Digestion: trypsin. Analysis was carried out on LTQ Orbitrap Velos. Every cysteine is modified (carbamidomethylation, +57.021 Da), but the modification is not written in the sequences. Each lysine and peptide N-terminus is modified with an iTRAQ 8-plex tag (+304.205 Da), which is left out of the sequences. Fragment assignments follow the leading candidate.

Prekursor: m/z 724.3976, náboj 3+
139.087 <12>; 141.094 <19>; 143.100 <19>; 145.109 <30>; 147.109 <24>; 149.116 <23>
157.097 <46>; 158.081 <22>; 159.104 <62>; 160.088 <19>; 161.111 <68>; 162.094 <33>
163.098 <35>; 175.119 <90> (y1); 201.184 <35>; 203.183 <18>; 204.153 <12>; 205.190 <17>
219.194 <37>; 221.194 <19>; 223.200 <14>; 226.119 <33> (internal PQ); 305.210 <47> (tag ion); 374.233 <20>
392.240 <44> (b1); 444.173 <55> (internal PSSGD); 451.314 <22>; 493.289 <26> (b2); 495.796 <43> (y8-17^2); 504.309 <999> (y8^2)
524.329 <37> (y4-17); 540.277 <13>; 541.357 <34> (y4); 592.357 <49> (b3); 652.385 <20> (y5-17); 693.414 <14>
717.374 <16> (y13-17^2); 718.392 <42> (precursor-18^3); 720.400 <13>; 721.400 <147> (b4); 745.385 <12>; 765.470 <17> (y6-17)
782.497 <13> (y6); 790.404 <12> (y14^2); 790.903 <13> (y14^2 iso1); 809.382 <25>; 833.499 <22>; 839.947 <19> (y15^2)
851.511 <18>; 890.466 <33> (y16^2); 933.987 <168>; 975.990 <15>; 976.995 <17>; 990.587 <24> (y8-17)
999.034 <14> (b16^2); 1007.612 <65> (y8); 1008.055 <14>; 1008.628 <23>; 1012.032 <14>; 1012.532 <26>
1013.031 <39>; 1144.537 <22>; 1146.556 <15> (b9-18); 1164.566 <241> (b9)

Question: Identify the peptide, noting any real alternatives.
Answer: STVEPSSGDPQLQPIRR [high, 99%]

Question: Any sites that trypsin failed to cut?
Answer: After R16; 1 in total.